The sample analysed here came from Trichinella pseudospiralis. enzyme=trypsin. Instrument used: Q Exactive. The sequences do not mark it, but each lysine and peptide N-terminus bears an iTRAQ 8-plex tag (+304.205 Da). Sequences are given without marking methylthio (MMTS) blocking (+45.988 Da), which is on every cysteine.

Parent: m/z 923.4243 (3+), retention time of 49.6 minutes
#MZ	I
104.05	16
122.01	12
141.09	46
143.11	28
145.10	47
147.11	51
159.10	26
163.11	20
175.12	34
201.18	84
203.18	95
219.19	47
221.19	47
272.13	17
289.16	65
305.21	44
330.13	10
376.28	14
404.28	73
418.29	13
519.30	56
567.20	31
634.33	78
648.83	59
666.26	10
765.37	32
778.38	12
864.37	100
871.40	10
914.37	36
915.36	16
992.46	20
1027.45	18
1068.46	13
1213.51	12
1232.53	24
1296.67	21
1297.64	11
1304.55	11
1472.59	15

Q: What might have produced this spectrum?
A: VDDMCIGEGSDKPTVCENR - confident, 99%

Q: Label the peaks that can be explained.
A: 175.12 y1; 289.16 y2; 567.20 y4; 666.26 y5; 864.37 y7; 1296.67 y8; 648.83 y8++; 778.38 y11++; 871.40 y13++; 404.28 b1; 519.30 b2; 634.33 b3; 765.37 b4; 914.37 b5; 1027.45 b6; 1213.51 b8; 1472.59 b11; 272.13 y2-NH3; 992.46 b13-H2O++; 376.28 a1; 104.05 Imm-M

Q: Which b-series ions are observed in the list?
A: b1, b2, b3, b4, b5, b6, b8 and b11.

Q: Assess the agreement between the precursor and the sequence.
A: Error -2.1 ppm vs. calculated m/z 923.4262.